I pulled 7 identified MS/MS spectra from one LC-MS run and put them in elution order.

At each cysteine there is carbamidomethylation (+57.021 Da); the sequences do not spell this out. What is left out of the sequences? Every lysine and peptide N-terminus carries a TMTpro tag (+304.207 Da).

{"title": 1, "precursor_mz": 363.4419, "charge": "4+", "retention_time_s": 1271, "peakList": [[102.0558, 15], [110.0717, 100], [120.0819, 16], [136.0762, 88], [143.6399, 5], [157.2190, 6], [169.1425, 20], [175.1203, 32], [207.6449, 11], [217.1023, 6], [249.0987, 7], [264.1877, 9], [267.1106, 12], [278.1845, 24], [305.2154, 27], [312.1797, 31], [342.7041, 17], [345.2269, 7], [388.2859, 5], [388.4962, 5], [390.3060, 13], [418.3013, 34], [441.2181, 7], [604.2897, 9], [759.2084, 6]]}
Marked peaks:
175.1203: y1
312.1797: y2
604.2897: y4
418.3013: b1
278.1845: b2(2+)
342.7041: b3(2+)
390.3060: a1
249.0987: int(HE-18)
267.1106: int(HE)
102.0558: immonium E
110.0717: immonium H
136.0762: immonium Y
305.2154: tag ion
Proposed sequence: IHEYYEHR
Match probability: 99%
Competing matches: none
Backbone bonds with an ion: 6 of 7 | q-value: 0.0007

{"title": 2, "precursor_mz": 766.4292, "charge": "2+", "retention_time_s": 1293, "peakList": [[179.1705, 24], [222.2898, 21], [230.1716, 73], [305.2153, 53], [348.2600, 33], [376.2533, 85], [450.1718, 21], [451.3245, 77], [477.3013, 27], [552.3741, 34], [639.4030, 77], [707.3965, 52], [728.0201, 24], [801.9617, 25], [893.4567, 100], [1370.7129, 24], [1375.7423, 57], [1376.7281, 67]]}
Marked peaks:
451.3245: y1
552.3741: y2
639.4030: y3
376.2533: b1
477.3013: b2
707.3965: b4
893.4567: b6
348.2600: a1
305.2153: tag ion
Proposed sequence: ATTEADSTK
Match probability: 99%
Competing matches: none
Backbone bonds with an ion: 6 of 8 | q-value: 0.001

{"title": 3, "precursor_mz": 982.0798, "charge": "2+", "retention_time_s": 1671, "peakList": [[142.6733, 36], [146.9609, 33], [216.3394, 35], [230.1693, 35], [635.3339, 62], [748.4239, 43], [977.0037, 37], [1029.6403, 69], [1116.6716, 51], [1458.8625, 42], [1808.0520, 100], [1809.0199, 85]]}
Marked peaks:
1029.6403: y6
1116.6716: y7
635.3339: b3
748.4239: b4
Proposed sequence: NSELVSPVKPER
Match probability: 90%
Competing matches: none
Backbone bonds with an ion: 4 of 11 | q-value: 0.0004

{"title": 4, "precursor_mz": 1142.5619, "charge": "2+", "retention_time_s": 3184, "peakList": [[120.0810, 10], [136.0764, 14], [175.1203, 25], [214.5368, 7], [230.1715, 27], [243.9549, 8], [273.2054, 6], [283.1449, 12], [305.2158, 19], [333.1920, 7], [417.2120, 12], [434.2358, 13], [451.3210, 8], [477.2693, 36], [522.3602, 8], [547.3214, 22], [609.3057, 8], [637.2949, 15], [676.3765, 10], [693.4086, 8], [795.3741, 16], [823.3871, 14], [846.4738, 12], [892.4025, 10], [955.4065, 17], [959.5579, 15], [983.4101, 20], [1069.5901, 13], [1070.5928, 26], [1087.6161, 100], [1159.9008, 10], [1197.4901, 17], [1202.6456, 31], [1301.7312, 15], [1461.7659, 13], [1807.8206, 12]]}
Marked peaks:
175.1203: y1
333.1920: y3
434.2358: y4
547.3214: y5
676.3765: y6
846.4738: y8
959.5579: y9
1087.6161: y10
1202.6456: y11
1301.7312: y12
1461.7659: y13
1807.8206: y15
477.2693: b2
637.2949: b3
823.3871: b4
983.4101: b5
1197.4901: b7
417.2120: y4-17
1069.5901: y10-18
1070.5928: y10-17
609.3057: a3
305.2158: tag ion
Proposed sequence: GDCWCVDQLGLELTGTR
Match probability: 99%
Competing matches: none
Backbone bonds with an ion: 13 of 16 | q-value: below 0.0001

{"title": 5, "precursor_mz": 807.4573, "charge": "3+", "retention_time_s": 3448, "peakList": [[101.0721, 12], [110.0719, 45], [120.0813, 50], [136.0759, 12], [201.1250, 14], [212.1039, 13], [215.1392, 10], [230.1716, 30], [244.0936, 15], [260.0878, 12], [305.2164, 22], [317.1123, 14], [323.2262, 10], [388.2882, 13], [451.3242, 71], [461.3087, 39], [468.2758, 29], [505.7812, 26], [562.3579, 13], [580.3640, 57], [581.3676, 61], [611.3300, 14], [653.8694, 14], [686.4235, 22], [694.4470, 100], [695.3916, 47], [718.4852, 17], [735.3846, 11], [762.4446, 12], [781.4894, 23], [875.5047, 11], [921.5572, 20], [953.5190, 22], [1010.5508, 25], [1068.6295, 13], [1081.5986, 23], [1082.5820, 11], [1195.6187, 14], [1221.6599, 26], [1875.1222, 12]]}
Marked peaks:
451.3242: y1
580.3640: y2
695.3916: y3
921.5572: y5
1068.6295: y6
468.2758: b1
581.3676: b2
694.4470: b3
781.4894: b4
953.5190: b6
1010.5508: b7
1081.5986: b8
562.3579: y2-18
1221.6599: b10-18
201.1250: int(LS)
215.1392: int(TL)
244.0936: int(DGA)
260.0878: int(SGD)
317.1123: int(SGDG)
120.0813: immonium F
136.0759: immonium Y
305.2164: tag ion
Proposed sequence: YILSGDGAGTLFIIDEK
Match probability: 99%
Competing matches: none
Backbone bonds with an ion: 12 of 16 | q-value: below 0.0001

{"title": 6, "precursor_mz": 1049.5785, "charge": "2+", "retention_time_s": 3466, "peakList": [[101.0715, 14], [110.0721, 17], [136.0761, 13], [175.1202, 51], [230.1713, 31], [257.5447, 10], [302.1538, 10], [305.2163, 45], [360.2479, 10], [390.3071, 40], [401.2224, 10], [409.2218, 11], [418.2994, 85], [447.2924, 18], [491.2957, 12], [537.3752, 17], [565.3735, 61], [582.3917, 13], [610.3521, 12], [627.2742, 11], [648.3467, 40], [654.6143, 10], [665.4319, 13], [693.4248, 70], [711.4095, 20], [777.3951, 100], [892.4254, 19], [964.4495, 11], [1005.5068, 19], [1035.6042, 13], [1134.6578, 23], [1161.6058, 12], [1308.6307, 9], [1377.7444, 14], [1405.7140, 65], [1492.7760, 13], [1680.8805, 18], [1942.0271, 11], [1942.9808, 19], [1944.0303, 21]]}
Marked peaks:
175.1202: y1
648.3467: y5
777.3951: y6
892.4254: y7
1005.5068: y8
1161.6058: y10
1405.7140: y12
418.2994: b1
565.3735: b2
693.4248: b3
390.3071: a1
537.3752: a2
665.4319: a3
401.2224: int(PFGV)
101.0715: immonium Q
305.2163: tag ion
Proposed sequence: LFQPFGVIDECTVLR
Match probability: 99%
Competing matches: none
Backbone bonds with an ion: 9 of 14 | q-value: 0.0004

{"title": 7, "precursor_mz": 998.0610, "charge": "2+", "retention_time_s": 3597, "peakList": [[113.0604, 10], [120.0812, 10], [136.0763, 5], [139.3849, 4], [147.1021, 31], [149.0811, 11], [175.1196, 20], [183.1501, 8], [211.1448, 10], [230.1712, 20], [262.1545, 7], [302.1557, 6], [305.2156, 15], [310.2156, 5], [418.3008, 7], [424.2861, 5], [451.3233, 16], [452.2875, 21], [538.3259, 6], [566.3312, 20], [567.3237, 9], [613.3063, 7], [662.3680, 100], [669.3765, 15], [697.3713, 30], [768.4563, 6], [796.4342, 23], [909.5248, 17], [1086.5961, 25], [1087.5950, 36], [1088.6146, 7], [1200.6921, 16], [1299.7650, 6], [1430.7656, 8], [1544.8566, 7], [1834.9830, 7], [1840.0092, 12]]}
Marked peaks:
175.1196: y1
262.1545: y2
662.3680: y6
1086.5961: y10
452.2875: b1
566.3312: b2
697.3713: b3
796.4342: b4
909.5248: b5
424.2861: a1
538.3259: a2
669.3765: a3
183.1501: int(IP-28)
211.1448: int(IP)
302.1557: int(GMI)
310.2156: int(VIP)
613.3063: int(PLVDGM)
120.0812: immonium F
305.2156: tag ion
Proposed sequence: FNMVIPLVDGMIVSR
Match probability: 99%
Competing matches: none
Backbone bonds with an ion: 8 of 14 | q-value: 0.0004

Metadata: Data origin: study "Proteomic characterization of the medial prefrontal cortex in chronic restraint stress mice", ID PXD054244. In terms of species, the sample is from Mus musculus. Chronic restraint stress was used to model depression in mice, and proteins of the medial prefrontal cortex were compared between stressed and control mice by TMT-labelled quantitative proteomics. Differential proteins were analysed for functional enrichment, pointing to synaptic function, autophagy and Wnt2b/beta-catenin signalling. Experimental condition: material: medial prefrontal cortex. Proteins were proteolysed with trypsin. The spectra were recorded on Orbitrap Fusion Lumos.